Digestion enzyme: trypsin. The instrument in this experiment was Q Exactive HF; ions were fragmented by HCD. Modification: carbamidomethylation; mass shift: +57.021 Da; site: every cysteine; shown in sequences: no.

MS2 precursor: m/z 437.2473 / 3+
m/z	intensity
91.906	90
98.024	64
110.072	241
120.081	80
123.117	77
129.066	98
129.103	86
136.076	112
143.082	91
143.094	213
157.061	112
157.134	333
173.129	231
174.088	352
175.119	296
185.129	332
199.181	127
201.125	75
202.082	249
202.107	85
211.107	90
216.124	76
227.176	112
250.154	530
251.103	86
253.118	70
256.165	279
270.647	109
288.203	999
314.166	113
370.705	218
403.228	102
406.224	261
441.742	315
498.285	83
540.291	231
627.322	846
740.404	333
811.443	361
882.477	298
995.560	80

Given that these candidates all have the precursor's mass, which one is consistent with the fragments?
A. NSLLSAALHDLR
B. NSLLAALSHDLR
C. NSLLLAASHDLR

B, peptide NSLLAALSHDLR.

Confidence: near certain
Annotation: 175.119 (y1), 288.203 (y2), 403.228 (y3), 540.291 (y4), 270.647 (y4++), 627.322 (y5), 314.166 (y5++), 740.404 (y6), 370.705 (y6++), 811.443 (y7), 406.224 (y7++), 882.477 (y8), 441.742 (y8++), 995.560 (y9), 498.285 (y9++), 202.082 (b2), 174.088 (a2), 143.082 (int(AA)), 157.134 (int(LA-CO)), 173.129 (int(SL-CO)), 185.129 (int(LA)), 199.181 (int(LL-CO)), 201.125 (int(SL)), 227.176 (int(LL)), 256.165 (int(LAA)), 110.072 (immonium H)